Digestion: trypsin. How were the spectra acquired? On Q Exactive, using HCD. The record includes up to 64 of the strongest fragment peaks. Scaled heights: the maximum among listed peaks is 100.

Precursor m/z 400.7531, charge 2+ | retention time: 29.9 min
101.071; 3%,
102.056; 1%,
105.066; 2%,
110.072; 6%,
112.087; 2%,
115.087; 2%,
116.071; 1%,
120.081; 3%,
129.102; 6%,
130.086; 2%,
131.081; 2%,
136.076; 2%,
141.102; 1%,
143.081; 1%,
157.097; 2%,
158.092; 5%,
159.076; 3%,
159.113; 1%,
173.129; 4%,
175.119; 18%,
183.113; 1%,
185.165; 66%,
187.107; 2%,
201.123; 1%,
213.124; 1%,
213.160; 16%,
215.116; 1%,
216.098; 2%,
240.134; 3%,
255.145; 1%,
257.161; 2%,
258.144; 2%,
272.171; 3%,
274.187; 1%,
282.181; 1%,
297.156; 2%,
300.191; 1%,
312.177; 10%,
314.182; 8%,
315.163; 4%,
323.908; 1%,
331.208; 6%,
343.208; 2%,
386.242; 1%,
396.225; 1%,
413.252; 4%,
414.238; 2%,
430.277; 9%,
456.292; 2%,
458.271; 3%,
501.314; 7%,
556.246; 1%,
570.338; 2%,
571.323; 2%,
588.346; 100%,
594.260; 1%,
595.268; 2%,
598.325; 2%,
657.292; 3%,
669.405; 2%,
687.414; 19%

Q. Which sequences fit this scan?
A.
* IVSAVGVR (confident)

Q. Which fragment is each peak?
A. 112.087 [R-NH3 immonium]; 129.102 [internal-VG-CO]; 131.081 [internal-SA-CO]; 157.097 [internal-VG]; 158.092 [y1-NH3]; 159.076 [internal-SA]; 159.113 [internal-VS-CO]; 175.119 [y1]; 185.165 [a2]; 187.107 [internal-VS]; 213.160 [b2]; 240.134 [internal-VSA-H2O]; 257.161 [y2-NH3]; 258.144 [internal-VSA]; 274.187 [y2]; 282.181 [b3-H2O]; 300.191 [b3]; 314.182 [y3-NH3]; 331.208 [y3]; 413.252 [y4-NH3]; 430.277 [y4]; 501.314 [y5]; 570.338 [y6-H2O]; 571.323 [y6-NH3]; 588.346 [y6]; 669.405 [y7-H2O]; 687.414 [y7]

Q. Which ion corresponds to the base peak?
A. The ion observed at m/z 588.346 is y6. It represents the last 6 residues (SAVGVR), charge 1+.